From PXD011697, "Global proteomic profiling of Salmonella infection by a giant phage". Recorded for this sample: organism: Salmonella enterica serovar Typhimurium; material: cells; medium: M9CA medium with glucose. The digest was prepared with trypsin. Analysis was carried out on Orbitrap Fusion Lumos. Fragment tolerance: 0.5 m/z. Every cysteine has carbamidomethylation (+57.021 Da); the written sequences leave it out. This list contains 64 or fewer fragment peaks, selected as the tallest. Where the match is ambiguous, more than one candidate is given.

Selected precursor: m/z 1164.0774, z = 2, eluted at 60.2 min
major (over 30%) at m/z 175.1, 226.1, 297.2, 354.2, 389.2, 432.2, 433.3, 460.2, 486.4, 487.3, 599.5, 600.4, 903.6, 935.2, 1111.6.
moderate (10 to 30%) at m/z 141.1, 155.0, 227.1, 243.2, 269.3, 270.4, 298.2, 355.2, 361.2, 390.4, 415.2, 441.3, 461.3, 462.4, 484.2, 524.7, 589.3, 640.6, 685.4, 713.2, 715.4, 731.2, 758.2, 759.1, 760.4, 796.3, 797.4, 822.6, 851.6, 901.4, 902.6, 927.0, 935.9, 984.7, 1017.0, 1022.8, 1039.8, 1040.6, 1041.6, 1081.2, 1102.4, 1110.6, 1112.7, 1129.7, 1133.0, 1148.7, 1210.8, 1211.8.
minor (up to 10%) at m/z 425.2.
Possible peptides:
- APGAYPQQSM[+15.9949]AVASTHDLPTLR, 99%
Modifications: oxidation on M10 | Elemental formula: C100H159N29O33S | Mass error: +1.1 ppm | Matched intensity: 38% | Bond coverage: 10 of 21 | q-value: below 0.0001 | Precursor neutral mass: 2326.140 Da | Order not shown by the fragments: A1-G3, P6-Q7, Q8-V12, A13-T15, H16-D17, T20-L21
Fragment matches: 599.5 y5, 226.1 b3, 486.4 y4, 432.2 a5, 460.2 b5, 297.2 b4, 389.2 y3, 175.1 y1, 1110.6 y10, 269.3 a4, 685.4 b7, 796.3 b8-NH3, 851.6 y7, 141.1 a2